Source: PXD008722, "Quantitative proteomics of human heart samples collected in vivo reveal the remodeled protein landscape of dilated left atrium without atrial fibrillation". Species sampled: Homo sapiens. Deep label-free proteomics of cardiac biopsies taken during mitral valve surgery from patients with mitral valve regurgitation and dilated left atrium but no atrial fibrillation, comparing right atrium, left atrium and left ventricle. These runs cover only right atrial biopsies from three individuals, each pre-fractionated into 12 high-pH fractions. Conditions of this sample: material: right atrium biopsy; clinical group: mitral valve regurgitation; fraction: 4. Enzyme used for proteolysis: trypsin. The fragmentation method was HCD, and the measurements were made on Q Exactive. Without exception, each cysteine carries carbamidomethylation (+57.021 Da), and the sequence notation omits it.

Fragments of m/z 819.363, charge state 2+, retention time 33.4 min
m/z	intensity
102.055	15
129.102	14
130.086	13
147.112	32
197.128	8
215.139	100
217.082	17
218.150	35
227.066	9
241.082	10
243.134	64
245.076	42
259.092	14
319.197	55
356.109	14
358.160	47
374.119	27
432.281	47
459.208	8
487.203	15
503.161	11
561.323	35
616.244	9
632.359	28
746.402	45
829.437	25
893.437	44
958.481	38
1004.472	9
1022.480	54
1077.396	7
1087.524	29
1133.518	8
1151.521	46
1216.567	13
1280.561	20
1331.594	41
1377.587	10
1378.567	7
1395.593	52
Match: LEDEEEM(+15.99)NAELTAK
P(correct): 0.99
Alternative assignments: nothing close
Chemical formula: C66H108N16O30S
Calculated mass: 1636.7138 Da
Explained intensity: 99%
Order taken from the database: L1-E2
Annotated peaks: 102.055 (imm. E), 129.102 (y1-H2O), 130.086 (y1-NH3), 147.112 (y1), 215.139 (a2), 217.082 (internal ED-CO), 218.150 (y2), 227.066 (internal ED-H2O), 241.082 (internal EE-H2O), 243.134 (b2), 245.076 (internal ED), 259.092 (internal EE), 319.197 (y3), 356.109 (internal EDE-H2O), 358.160 (b3), 374.119 (internal EDE), 432.281 (y4), 459.208 (a4), 487.203 (b4), 503.161 (internal EDEE), 561.323 (y5), 616.244 (b5), 632.359 (y6), 746.402 (y7), 829.437 (y8-CH4SO), 893.437 (y8), 958.481 (y9-CH4SO), 1004.472 (y9-H2O), 1022.480 (y9), 1077.396 (b9), 1087.524 (y10-CH4SO), 1133.518 (y10-H2O), 1151.521 (y10), 1216.567 (y11-CH4SO), 1280.561 (y11), 1331.594 (y12-CH4SO), 1377.587 (y12-H2O), 1378.567 (y12-NH3), 1395.593 (y12)